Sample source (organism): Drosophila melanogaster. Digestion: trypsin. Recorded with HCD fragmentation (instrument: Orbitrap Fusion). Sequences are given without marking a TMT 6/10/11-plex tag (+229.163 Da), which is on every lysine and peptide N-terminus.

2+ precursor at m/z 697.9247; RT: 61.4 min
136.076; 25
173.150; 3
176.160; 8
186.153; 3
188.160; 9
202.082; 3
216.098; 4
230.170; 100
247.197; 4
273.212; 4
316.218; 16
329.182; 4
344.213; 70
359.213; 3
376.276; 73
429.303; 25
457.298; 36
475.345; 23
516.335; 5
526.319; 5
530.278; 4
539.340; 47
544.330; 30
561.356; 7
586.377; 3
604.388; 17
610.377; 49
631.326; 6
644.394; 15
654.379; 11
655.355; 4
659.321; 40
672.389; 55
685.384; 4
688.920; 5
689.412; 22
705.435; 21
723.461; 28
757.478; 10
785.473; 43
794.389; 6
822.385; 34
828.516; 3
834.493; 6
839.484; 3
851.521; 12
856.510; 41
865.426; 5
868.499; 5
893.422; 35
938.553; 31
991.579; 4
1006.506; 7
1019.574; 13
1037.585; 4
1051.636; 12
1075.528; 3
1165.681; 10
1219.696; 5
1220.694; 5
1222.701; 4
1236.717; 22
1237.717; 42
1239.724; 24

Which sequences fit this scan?
NLSQLAYK (confidence 0.99)

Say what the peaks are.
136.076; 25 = immonium Y
173.150; 3 = n/a
176.160; 8 = n/a
186.153; 3 = n/a
188.160; 9 = n/a
202.082; 3 = n/a
216.098; 4 = int SQ
230.170; 100 = tag ion
247.197; 4 = n/a
273.212; 4 = n/a
316.218; 16 = a_1
329.182; 4 = int LSQ
344.213; 70 = b_1
359.213; 3 = n/a
376.276; 73 = y_1
429.303; 25 = a_2
457.298; 36 = b_2
475.345; 23 = n/a
516.335; 5 = a_3
526.319; 5 = y_7(2+)
530.278; 4 = n/a
539.340; 47 = y_2
544.330; 30 = b_3
561.356; 7 = n/a
586.377; 3 = n/a
604.388; 17 = n/a
610.377; 49 = y_3
631.326; 6 = n/a
644.394; 15 = a_4
654.379; 11 = b_4-H2O
655.355; 4 = n/a
659.321; 40 = n/a
672.389; 55 = b_4
685.384; 4 = n/a
688.920; 5 = prec-H2O(2+)
689.412; 22 = prec-NH3(2+)
705.435; 21 = n/a
723.461; 28 = y_4
757.478; 10 = a_5
785.473; 43 = b_5
794.389; 6 = n/a
822.385; 34 = n/a
828.516; 3 = a_6
834.493; 6 = y_5-NH3
839.484; 3 = b_6-NH3
851.521; 12 = y_5
856.510; 41 = b_6
865.426; 5 = n/a
868.499; 5 = n/a
893.422; 35 = n/a
938.553; 31 = y_6
991.579; 4 = a_7
1006.506; 7 = n/a
1019.574; 13 = b_7
1037.585; 4 = n/a
1051.636; 12 = y_7
1075.528; 3 = n/a
1165.681; 10 = n/a
1219.696; 5 = n/a
1220.694; 5 = n/a
1222.701; 4 = n/a
1236.717; 22 = n/a
1237.717; 42 = n/a
1239.724; 24 = n/a